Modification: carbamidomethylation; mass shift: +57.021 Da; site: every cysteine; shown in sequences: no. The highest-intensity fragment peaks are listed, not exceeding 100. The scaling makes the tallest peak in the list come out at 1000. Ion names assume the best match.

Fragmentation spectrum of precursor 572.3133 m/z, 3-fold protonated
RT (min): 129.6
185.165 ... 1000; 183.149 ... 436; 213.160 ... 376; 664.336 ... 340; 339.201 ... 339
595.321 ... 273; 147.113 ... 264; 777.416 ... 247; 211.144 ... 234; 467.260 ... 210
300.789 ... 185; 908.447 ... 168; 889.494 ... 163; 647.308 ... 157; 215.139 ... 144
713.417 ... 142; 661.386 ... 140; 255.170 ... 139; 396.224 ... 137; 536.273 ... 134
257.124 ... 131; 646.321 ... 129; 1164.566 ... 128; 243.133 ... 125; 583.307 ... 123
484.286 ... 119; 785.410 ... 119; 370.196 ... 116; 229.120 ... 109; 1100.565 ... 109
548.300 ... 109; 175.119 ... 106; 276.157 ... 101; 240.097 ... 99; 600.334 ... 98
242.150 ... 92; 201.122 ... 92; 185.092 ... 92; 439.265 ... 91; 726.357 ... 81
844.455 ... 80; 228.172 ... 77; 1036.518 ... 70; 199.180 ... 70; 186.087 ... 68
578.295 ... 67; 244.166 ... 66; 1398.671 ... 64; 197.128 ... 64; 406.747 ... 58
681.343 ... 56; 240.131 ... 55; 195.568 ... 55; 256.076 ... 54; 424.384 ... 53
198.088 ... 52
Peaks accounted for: 147.113 [y1] | 276.157 [y2] | 536.273 [y4] | 664.336 [y5] | 777.416 [y6] | 908.447 [y7] | 1036.518 [y8] | 1164.566 [y10] | 213.160 [b2] | 600.334 [y5-CH4SO] | 646.321 [y5-H2O] | 647.308 [y5-NH3] | 713.417 [y6-CH4SO] | 844.455 [y7-CH4SO] | 185.165 [a2] | 257.124 [internal-QGA] | 339.201 [internal-PLQ] | 396.224 [internal-PLQG] | 467.260 [internal-PLQGA] | 595.321 [internal-PLQGAQ]
Candidate peptides:
1. IVPLQGAQMLQM(+15.99)LEK (confidence 99%)
Mods: oxidation on M12; Calculated monoisotopic mass: 1713.9157 Da; Precursor error: +1.4 ppm; Backbone bonds with an ion: 9 of 14; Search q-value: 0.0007

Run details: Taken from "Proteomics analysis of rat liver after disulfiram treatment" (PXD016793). The sample was prepared from Rattus norvegicus. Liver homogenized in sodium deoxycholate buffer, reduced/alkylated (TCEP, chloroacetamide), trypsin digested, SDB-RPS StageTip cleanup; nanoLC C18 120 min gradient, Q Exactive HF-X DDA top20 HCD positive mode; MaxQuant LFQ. Conditions of this sample: strain: Sprague-Dawley; material: liver; treatment: none (standard diet alone); dose: 0 mg/kg body weight; medium: standard diet; time: 12 weeks. Enzyme: trypsin. The peptide ions were fragmented by HCD.